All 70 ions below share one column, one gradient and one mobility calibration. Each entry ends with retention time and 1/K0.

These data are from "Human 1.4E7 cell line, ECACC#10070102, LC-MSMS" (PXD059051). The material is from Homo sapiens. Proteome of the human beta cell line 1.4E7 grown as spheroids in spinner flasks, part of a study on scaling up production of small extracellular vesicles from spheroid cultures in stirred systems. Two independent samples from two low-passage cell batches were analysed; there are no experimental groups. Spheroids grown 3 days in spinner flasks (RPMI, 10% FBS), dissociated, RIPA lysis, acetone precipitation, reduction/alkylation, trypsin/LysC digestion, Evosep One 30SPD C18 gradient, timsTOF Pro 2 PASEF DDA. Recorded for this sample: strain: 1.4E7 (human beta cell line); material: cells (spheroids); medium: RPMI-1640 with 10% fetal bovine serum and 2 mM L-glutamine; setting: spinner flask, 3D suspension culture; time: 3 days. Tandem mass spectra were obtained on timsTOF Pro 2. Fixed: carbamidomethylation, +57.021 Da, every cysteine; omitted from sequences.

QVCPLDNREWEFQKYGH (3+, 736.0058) RT 26.4 min; 1/K0 = 0.924
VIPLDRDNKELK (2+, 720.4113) RT 12.9 min; 1/K0 = 0.992
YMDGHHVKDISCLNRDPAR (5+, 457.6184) RT 12.9 min; 1/K0 = 0.779
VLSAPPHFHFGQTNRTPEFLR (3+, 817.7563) RT 28.7 min; 1/K0 = 0.994
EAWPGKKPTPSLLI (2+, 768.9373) RT 31.4 min; 1/K0 = 1.013
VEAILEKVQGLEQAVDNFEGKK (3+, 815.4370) RT 40.6 min; 1/K0 = 1.017
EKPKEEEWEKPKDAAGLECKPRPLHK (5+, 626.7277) RT 11.3 min; 1/K0 = 0.876
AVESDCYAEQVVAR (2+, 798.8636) RT 19.7 min; 1/K0 = 1.014
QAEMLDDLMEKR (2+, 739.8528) RT 28.6 min; 1/K0 = 1.023
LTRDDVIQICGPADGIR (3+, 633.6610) RT 27.2 min; 1/K0 = 0.827
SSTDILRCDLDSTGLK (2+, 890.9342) RT 28.1 min; 1/K0 = 1.138
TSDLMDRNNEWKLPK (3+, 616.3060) RT 23.5 min; 1/K0 = 0.869
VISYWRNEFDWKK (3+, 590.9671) RT 29.0 min; 1/K0 = 0.801
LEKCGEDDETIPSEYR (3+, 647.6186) RT 15.5 min; 1/K0 = 0.872
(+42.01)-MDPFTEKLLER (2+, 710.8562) RT 38.7 min; 1/K0 = 0.992
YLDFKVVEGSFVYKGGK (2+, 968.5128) RT 33.3 min; 1/K0 = 1.166
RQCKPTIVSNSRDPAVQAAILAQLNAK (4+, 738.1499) RT 30.5 min; 1/K0 = 0.996
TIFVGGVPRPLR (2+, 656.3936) RT 26.9 min; 1/K0 = 0.978
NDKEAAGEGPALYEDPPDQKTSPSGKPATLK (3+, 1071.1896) RT 15.4 min; 1/K0 = 1.077
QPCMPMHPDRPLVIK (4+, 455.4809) RT 21.5 min; 1/K0 = 0.789
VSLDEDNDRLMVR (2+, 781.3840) RT 21.2 min; 1/K0 = 1.009
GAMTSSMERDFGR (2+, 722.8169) RT 17.4 min; 1/K0 = 0.993
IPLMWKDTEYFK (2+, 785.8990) RT 33.9 min; 1/K0 = 1.071
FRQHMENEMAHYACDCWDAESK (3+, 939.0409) RT 22.6 min; 1/K0 = 0.987
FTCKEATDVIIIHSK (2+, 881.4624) RT 21.9 min; 1/K0 = 1.149
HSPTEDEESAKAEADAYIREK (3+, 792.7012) RT 19.8 min; 1/K0 = 1.027
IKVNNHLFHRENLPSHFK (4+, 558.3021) RT 16.3 min; 1/K0 = 0.832
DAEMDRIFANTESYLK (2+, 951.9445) RT 37.0 min; 1/K0 = 1.153
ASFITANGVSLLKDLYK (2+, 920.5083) RT 40.2 min; 1/K0 = 1.230
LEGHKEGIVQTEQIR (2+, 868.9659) RT 11.5 min; 1/K0 = 1.060
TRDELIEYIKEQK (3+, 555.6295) RT 25.0 min; 1/K0 = 0.823
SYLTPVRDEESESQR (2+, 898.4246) RT 14.4 min; 1/K0 = 1.062
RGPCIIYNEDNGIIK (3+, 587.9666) RT 24.3 min; 1/K0 = 0.809
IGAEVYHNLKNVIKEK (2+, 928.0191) RT 21.6 min; 1/K0 = 1.172
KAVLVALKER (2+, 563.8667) RT 12.7 min; 1/K0 = 0.907
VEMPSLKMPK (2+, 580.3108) RT 25.0 min; 1/K0 = 0.906
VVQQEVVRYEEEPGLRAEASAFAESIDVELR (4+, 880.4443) RT 39.4 min; 1/K0 = 1.068
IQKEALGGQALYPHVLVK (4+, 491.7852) RT 25.8 min; 1/K0 = 0.807
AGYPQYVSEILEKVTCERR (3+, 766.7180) RT 40.4 min; 1/K0 = 0.981
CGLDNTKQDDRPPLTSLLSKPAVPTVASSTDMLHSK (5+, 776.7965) RT 32.3 min; 1/K0 = 1.046
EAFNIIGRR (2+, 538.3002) RT 20.1 min; 1/K0 = 0.863
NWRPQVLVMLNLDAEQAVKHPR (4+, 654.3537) RT 36.4 min; 1/K0 = 0.886
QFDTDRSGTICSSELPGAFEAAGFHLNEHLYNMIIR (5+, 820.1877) RT 41.5 min; 1/K0 = 1.028
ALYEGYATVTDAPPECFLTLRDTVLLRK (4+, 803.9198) RT 39.5 min; 1/K0 = 0.981
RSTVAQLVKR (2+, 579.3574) RT 9.1 min; 1/K0 = 0.881
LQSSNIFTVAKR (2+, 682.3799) RT 21.4 min; 1/K0 = 0.985
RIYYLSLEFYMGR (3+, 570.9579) RT 38.5 min; 1/K0 = 0.849
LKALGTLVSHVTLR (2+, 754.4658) RT 28.4 min; 1/K0 = 1.085
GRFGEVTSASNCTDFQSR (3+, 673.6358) RT 16.9 min; 1/K0 = 0.858
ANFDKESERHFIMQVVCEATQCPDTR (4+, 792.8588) RT 36.2 min; 1/K0 = 0.955
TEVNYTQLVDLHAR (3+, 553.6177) RT 29.8 min; 1/K0 = 0.815
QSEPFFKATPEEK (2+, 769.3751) RT 18.2 min; 1/K0 = 1.048
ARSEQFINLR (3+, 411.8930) RT 19.2 min; 1/K0 = 0.760
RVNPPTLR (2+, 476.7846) RT 10.3 min; 1/K0 = 0.817
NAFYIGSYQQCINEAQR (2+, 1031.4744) RT 31.0 min; 1/K0 = 1.146
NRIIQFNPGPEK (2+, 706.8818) RT 18.8 min; 1/K0 = 0.971
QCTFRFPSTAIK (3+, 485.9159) RT 25.9 min; 1/K0 = 0.802
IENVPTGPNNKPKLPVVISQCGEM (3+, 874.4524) RT 30.7 min; 1/K0 = 0.962
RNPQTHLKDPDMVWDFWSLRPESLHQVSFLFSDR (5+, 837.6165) RT 41.7 min; 1/K0 = 0.994
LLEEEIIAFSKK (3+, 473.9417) RT 33.4 min; 1/K0 = 0.763
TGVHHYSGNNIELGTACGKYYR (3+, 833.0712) RT 15.5 min; 1/K0 = 1.029
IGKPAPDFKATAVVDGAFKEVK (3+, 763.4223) RT 28.3 min; 1/K0 = 1.017
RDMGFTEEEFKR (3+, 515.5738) RT 17.2 min; 1/K0 = 0.799
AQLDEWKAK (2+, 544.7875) RT 13.2 min; 1/K0 = 0.866
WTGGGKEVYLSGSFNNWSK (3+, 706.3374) RT 30.2 min; 1/K0 = 0.967
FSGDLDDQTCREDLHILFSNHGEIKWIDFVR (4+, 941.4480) RT 40.1 min; 1/K0 = 1.083
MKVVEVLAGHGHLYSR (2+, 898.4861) RT 21.9 min; 1/K0 = 1.164
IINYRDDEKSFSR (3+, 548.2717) RT 14.2 min; 1/K0 = 0.792
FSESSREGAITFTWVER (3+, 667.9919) RT 32.5 min; 1/K0 = 0.937
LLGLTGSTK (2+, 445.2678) RT 20.7 min; 1/K0 = 0.779